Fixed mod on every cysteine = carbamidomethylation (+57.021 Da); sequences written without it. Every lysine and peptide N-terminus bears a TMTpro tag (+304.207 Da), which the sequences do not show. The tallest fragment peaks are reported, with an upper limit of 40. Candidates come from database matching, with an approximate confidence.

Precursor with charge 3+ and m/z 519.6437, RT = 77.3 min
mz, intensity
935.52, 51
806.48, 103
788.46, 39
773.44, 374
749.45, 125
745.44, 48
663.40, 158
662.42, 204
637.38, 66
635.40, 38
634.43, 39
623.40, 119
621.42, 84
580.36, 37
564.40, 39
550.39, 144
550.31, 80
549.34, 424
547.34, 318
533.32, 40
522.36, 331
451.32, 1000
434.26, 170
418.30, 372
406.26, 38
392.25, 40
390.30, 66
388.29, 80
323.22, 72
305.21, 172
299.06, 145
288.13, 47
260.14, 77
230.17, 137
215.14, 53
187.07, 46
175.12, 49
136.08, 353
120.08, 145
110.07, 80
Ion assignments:
y1	451.32
y2	550.39
y3	621.42
b1	434.26
b2	547.34
b4	773.44
a1	406.26
a4	745.44
Y immonium	136.08
whole tag	305.21
Proposed peptide: ELPEYAVK (firm, 99%)
Calculated mass: 1555.9107 Da | Precursor error: -0.9 ppm | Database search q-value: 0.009 | Source protein: Vitamin D-binding protein (GC, Q3MHN5) | Species: Bos taurus | Observed mass: 1555.909 Da | Stretches of unproven order: P3-E4

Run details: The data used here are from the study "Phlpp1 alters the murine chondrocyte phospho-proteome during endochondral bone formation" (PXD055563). Taxonomy: Mus musculus. Sample details: material: chondrocytes; extract: total protein (unenriched); fraction: 02. The proteins underwent trypsin digestion. Data were collected on Orbitrap Fusion Lumos.